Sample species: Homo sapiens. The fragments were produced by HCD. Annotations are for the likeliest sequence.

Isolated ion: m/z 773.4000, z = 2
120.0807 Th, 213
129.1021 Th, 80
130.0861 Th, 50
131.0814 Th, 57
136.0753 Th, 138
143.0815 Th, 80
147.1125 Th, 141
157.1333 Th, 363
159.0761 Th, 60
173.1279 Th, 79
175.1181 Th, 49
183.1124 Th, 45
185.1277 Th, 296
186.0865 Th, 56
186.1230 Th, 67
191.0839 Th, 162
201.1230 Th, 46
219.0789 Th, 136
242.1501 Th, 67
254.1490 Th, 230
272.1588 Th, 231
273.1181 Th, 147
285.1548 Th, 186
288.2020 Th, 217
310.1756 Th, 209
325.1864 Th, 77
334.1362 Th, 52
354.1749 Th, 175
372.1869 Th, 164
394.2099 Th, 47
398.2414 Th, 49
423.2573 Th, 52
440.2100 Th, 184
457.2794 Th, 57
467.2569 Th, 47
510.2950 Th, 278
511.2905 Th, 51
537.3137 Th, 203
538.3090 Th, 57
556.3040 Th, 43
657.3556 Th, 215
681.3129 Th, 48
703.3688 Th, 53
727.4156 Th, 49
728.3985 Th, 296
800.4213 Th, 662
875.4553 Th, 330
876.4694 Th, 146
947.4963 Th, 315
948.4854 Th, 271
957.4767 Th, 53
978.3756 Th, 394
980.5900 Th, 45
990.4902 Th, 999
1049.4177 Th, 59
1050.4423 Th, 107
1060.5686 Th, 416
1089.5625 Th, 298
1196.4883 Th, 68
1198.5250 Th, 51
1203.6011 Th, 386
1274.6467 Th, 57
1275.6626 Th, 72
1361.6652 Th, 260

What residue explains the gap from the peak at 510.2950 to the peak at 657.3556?
Delta = 147.0606; match: phenylalanine (F) (residue mass 147.0684).

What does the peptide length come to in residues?
14 residues.

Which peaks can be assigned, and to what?
147.1125: y1
310.1756: y2
423.2573: y3
510.2950: y4
657.3556: y5
728.3985: y6
875.4553: y7
990.4902: y8
1089.5625: y9
1203.6011: y10
1274.6467: y11
1361.6652: y12
185.1277: b2
272.1588: b3
556.3040: b6
129.1021: y1-H2O
130.0861: y1-NH3
254.1490: b3-H2O
325.1864: b4-H2O
440.2100: b5-NH3
538.3090: b6-H2O
157.1333: a2
131.0814: int(AS-CO)
159.0761: int(AS)
173.1279: int(SL-CO)
183.1124: int(SL-H2O)
186.0865: int(AN)
201.1230: int(SL)
273.1181: int(SAN)
285.1548: int(ANV)
334.1362: int(DFA)
372.1869: int(SANV)
120.0807: immonium F
136.0753: immonium Y

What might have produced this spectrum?
LASANVDFAFSLYK
Probability correct: 99%

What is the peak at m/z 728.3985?
At m/z 728.3985 the ion is y6, which denotes the last 6 residues (AFSLYK), charge 1+.

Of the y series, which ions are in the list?
y1, y2, y3, y4, y5, y6, y7, y8, y9, y10, y11 and y12.

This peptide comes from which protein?
Alpha-1-antichymotrypsin (SERPINA3, P01011), residues 49 to 62; it is shared, with other genes numbering 1.

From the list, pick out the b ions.
b2, b3 and b6.